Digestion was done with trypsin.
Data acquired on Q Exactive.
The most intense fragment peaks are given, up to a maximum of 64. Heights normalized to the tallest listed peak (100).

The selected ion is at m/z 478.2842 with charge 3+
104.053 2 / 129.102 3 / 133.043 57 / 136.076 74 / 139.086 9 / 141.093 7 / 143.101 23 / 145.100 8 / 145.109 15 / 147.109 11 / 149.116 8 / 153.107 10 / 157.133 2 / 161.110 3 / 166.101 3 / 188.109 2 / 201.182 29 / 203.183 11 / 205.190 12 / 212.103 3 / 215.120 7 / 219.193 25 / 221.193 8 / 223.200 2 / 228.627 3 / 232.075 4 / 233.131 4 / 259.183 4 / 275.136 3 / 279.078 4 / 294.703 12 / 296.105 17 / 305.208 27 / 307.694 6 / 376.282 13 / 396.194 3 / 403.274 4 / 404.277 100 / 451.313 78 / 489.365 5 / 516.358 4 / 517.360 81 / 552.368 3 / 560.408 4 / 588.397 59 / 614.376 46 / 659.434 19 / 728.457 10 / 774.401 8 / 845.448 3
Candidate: [+304.2054]-VLAAC[+57.0215]YK[+304.2054]
Conf.: 0.99
Could also be: none
Precursor mass error: -4.3 ppm
Share of listed intensity explained: 68%
Taxon: Ctenopharyngodon idella
Precursor neutral mass: 1431.831 Da
Order not shown by the fragments: none
Interpreted peaks:
104.053 2 [?] / 129.102 3 [?] / 133.043 57 [Imm-C(cam)] / 136.076 74 [Imm-Y] / 139.086 9 [?] / 141.093 7 [?] / 143.101 23 [?] / 145.100 8 [?] / 145.109 15 [?] / 147.109 11 [?] / 149.116 8 [?] / 153.107 10 [?] / 157.133 2 [?] / 161.110 3 [?] / 166.101 3 [?] / 188.109 2 [?] / 201.182 29 [?] / 203.183 11 [?] / 205.190 12 [?] / 212.103 3 [?] / 215.120 7 [?] / 219.193 25 [?] / 221.193 8 [?] / 223.200 2 [?] / 228.627 3 [?] / 232.075 4 [internal AC[+57.0215]] / 233.131 4 [?] / 259.183 4 [?] / 275.136 3 [?] / 279.078 4 [?] / 294.703 12 [?] / 296.105 17 [?] / 305.208 27 [cleaved tag] / 307.694 6 [y2++] / 376.282 13 [a1+] / 396.194 3 [?] / 403.274 4 [?] / 404.277 100 [b1+] / 451.313 78 [y1+] / 489.365 5 [a2+] / 516.358 4 [?] / 517.360 81 [b2+] / 552.368 3 [?] / 560.408 4 [a3+] / 588.397 59 [b3+] / 614.376 46 [y2+] / 659.434 19 [b4+] / 728.457 10 [?] / 774.401 8 [y3+] / 845.448 3 [y4+]